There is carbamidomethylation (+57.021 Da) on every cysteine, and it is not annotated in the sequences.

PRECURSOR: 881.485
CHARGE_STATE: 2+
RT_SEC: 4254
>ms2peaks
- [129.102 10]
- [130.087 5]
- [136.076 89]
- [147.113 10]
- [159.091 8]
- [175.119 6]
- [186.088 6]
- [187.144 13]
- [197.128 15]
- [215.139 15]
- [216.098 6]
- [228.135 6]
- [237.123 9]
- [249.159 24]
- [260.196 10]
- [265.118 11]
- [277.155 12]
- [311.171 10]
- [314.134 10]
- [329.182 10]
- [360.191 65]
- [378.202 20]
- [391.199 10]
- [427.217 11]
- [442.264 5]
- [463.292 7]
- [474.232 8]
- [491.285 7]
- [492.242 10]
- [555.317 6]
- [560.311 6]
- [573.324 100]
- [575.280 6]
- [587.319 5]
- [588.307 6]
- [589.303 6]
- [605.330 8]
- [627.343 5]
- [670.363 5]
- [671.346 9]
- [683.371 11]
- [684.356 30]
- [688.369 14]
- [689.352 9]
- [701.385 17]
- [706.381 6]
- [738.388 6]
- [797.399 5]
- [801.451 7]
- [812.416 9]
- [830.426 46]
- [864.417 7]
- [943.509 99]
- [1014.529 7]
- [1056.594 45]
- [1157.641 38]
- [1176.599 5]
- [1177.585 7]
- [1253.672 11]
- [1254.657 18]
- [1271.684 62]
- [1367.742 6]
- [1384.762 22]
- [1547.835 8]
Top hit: LTYLNTIIEQPSEIK, almost certain, 99%
Elemental formula: C80H132N18O26; Matched intensity: 91%; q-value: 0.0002; From protein: Pectinesterase family (PBR_0607, D8DZK1); Organism: Segatella baroniae; Stretches of unproven order: L1-T2, P11-E13
Marked peaks: 147.113: y1, 260.196: y2, 573.324: y5, 701.385: y6, 830.426: y7, 943.509: y8, 1056.594: y9, 1157.641: y10, 1271.684: y11, 1384.762: y12, 1547.835: y13, 215.139: b2, 378.202: b3, 491.285: b4, 605.330: b5, 706.381: b6, 129.102: y1-H2O, 130.087: y1-NH3, 555.317: y5-H2O, 683.371: y6-H2O, 684.356: y6-NH3, 812.416: y7-H2O, 1253.672: y11-H2O, 1254.657: y11-NH3, 627.343: y11-H2O^2+, 1367.742: y12-NH3, 197.128: b2-H2O, 360.191: b3-H2O, 587.319: b5-H2O, 588.307: b5-NH3, 688.369: b6-H2O, 689.352: b6-NH3, 801.451: b7-H2O, 187.144: a2, 463.292: a4, 216.098: internal NT, 228.135: internal LN, 237.123: internal TY-CO, 249.159: internal YL-CO, 265.118: internal TY, 277.155: internal YL, 311.171: internal LNT-H2O, 314.134: internal PSE, 329.182: internal LNT, 391.199: internal YLN, 427.217: internal PSEI, 442.264: internal LNTI, 492.242: internal TYLN, 136.076: imm(Y)

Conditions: The sample was taken from Segatella baroniae B14. Proteolysis: trypsin. Measured on Q Exactive HF (HCD).